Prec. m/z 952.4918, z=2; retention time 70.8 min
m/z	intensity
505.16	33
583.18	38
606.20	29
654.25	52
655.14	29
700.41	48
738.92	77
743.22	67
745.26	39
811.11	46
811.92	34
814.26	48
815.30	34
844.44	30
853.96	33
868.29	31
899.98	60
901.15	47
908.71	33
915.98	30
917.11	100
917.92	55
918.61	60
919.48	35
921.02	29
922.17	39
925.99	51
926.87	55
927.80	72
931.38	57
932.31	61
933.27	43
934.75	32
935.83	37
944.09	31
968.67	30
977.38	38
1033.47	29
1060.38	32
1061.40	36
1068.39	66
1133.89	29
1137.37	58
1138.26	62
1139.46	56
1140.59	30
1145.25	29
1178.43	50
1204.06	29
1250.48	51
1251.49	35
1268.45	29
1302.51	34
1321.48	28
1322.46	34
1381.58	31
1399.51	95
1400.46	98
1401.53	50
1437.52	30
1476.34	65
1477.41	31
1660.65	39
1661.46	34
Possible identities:
1) [Carbamidomethyl]-LILADALC[Carbamidomethyl]YAHTFNPK (confidence 70%)
Measured neutral mass: 1902.969 Da
Annotation:
y4: 505.16
y5 +T: 606.20
y6 +H: 743.22
y7 +A: 814.26
y8 +Y: 977.38
y9 +C[Carbamidomethyl]: 1137.37
y10 +L: 1250.48
y11 +A: 1321.48
b5: 583.18
b6 +A: 654.25
b12: 1399.51
b14 +FN: 1660.65
b12-H2O: 1381.58
b6 13C: 655.14
y10 13C: 1251.49
b12 13C: 1400.46
b14 13C: 1661.46

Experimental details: Sample conditions: material: liver. Protein digestion was performed with trypsin. How were the ions fragmented? By CID. Fragment tolerance: 0.5 m/z.